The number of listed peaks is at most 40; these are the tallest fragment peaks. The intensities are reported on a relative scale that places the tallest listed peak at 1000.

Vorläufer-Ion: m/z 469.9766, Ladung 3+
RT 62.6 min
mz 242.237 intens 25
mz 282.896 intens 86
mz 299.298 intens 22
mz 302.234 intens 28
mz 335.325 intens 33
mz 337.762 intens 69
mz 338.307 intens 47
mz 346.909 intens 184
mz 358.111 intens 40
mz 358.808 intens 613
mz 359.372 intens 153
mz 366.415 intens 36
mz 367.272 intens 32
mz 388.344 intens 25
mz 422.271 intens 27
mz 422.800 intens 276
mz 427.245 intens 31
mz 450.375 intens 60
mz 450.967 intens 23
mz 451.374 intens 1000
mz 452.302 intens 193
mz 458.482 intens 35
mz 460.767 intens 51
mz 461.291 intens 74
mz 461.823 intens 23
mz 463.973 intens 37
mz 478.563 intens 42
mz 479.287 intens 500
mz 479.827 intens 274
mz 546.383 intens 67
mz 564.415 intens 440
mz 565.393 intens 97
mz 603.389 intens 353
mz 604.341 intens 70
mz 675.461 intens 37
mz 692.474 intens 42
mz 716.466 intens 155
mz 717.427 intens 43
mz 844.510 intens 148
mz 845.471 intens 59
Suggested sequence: (tmtpro)-VAAGLQIK(tmtpro)
Conf.: moderate
Close rivals: none
Precursor neutral mass: 1406.908 Da
Explained peaks: 463.973 -> precursor-H2O+++; 564.415 -> y2; 603.389 -> b4; 692.474 -> y3; 716.466 -> b5

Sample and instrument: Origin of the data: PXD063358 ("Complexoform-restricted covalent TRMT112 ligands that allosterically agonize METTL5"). Biological source: Homo sapiens. Recorded for this sample: strain: Ramos; material: cells; extract: streptavidin enrichment of probe-labelled proteins (protein-directed ABPP); method: TMT multiplex, MS3, Orbitrap; multiplexed conditions: DMSO or competitors FWG-1A, FWG-1B, FWG-2A, FWG-2B (50 µM, 3 h) followed by alkyne probes FWG-3A, FWG-3B, FWG-4A, FWG-4B (10 µM, 1 h); fraction: 10. Proteins were cut into peptides with trypsin. These are CID spectra.